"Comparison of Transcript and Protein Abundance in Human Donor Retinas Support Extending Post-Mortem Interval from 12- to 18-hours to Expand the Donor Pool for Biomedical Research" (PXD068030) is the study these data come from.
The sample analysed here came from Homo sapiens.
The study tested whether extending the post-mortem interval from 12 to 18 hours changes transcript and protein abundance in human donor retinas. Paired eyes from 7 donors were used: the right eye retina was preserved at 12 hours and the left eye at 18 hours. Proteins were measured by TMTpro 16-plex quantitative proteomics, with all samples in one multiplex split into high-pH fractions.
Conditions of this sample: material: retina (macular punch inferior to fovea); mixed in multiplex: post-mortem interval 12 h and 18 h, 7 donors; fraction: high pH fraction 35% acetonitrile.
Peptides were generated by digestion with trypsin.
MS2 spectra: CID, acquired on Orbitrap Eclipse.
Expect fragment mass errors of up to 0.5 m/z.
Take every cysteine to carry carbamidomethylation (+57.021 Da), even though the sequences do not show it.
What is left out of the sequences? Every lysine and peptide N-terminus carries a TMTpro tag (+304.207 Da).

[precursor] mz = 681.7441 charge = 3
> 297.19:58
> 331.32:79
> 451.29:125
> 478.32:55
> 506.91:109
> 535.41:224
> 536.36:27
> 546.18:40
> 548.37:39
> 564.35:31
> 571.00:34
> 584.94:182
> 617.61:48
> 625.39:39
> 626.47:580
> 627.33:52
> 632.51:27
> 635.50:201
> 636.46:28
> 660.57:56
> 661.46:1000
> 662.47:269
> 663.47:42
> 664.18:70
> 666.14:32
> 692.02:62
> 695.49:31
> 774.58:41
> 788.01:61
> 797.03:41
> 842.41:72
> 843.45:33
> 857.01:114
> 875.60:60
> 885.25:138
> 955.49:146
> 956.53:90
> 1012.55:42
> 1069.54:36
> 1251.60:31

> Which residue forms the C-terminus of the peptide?
The residue is lysine (K).

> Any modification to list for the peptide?
Modifications to report: none.

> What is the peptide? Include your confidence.
ENFFLGGVTLPLK
ID confidence: 99%
Alternative assignments: none in contention

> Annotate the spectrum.
331.32 y3++ | 451.29 y1+ | 506.91 b6++ | 535.41 b7++ | 548.37 b2+ | 564.35 y2+ | 584.94 b8++ | 626.47 b9-H2O++ | 635.50 b9++ | 661.46 y3+ | 662.47 y3+ iso1 | 692.02 b10++ | 695.49 b3+ | 774.58 y4+ | 788.01 b12-H2O++ | 842.41 b4+ | 843.45 b4+ iso1 | 875.60 y5+ | 955.49 b5+ | 956.53 b5+ iso1 | 1012.55 b6+ | 1069.54 b7+ | 1251.60 b9-H2O+